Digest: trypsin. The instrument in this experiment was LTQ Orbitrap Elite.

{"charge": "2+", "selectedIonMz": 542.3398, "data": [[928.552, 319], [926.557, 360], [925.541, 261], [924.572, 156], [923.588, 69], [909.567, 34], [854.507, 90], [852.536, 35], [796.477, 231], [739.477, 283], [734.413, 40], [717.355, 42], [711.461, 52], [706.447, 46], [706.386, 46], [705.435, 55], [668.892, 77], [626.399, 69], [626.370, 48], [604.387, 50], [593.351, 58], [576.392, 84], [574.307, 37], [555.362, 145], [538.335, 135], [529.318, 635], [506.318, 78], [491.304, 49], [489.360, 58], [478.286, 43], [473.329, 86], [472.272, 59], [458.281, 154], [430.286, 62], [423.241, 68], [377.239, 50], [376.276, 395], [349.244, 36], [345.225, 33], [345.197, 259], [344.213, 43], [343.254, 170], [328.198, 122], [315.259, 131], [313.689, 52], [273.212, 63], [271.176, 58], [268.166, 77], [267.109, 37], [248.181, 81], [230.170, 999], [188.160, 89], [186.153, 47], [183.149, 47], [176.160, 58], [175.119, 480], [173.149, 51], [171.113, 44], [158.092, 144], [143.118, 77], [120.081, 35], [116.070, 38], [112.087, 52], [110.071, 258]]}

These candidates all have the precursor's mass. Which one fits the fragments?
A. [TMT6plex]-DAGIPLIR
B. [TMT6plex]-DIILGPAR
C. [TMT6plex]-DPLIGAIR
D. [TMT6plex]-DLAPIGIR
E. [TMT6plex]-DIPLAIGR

The peptide is [TMT6plex]-DLAPIGIR (D). Number of matched b and y ions: 5 for A, 6 for B, 5 for C, 11 for D and 8 for E.

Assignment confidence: 99%
Annotation: immonium R-NH3 (112.087) | y1-NH3 (158.092) | y1 (175.119) | intact tag (230.170) | PIG internal (268.166) | y2-NH3 (271.176) | y3-NH3 (328.198) | b1 (345.197) | y3 (345.225) | a2 (430.286) | b2 (458.281) | b3 (529.318) | y5-NH3 (538.335) | y5 (555.362) | b4 (626.370) | y6 (626.399) | y7 (739.477) | b6 (796.477) | b7 (909.567)